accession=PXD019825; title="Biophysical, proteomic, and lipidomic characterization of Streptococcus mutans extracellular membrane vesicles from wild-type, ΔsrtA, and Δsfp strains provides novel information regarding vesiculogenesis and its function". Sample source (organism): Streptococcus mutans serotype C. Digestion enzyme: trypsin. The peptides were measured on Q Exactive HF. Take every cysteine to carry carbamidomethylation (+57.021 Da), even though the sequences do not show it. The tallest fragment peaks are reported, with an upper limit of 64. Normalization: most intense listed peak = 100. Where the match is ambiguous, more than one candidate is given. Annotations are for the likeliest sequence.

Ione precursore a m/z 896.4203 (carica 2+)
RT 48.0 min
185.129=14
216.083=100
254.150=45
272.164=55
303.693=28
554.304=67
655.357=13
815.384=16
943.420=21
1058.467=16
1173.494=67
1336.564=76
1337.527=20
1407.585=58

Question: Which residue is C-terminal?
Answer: Arginine, R.

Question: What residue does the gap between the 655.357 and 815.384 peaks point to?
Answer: Taking the difference yields 160.027, in agreement with cysteine (C) with carbamidomethylation, residue mass 160.031.

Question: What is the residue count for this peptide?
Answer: Peptide length = 16 residues.

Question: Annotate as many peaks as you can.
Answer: 554.304 [y5]; 655.357 [y6 +T]; 815.384 [y7 +C]; 1058.467 [y9 +DQ]; 1173.494 [y10 +D]; 1336.564 [y11 +Y]; 1407.585 [y12 +A]; 185.129 [b2 +LA]; 272.164 [b3 +S]; 254.150 [b3-H2O]

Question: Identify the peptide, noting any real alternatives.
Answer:
1. LASLAYDDQCTPANPR (prob. 99%)

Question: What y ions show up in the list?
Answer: y5, y6, y7, y9, y10, y11 and y12.

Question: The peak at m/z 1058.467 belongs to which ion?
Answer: The signal at m/z 1058.467 corresponds to y9, namely the last 9 residues (DQCTPANPR), charge 1+.